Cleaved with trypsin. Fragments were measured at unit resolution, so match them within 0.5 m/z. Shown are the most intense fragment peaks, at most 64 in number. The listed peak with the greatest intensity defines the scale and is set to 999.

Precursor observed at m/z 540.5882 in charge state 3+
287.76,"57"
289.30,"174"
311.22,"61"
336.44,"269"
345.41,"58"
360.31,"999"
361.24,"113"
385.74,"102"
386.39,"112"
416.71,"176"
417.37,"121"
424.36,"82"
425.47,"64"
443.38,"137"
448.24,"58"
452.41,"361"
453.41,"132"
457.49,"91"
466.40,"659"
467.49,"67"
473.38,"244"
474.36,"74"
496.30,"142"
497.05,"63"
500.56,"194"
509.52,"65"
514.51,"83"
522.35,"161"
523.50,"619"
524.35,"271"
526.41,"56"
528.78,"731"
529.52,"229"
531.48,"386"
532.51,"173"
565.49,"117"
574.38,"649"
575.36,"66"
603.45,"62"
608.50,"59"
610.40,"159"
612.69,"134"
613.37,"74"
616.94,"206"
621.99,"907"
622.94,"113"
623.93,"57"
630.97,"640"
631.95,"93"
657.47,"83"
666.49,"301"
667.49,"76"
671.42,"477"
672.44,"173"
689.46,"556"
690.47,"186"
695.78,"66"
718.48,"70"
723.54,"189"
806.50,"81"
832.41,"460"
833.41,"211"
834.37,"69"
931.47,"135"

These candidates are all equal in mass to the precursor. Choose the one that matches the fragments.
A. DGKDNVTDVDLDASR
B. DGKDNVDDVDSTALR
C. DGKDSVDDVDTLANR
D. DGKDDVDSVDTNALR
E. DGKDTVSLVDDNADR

Option C. Matching b and y ions: 3 for A, 5 for B, 17 for C, 14 for D and 2 for E.

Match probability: 0.99
Peak identities:
- 287.76: y5²⁺
- 289.30: y2
- 345.41: y6²⁺
- 360.31: y3
- 361.24: y3 iso1
- 416.71: b8²⁺
- 452.41: y8²⁺
- 457.49: b9-H2O²⁺
- 466.40: b9²⁺
- 473.38: y4
- 474.36: y4 iso1
- 565.49: b11-H2O²⁺
- 574.38: y5
- 575.36: y5 iso1
- 621.99: b12-H2O²⁺
- 630.97: b12²⁺
- 657.47: b13-H2O²⁺
- 666.49: b13²⁺
- 689.46: y6
- 690.47: y6 iso1
- 723.54: b14²⁺
- 832.41: b8
- 833.41: b8 iso1
- 931.47: b9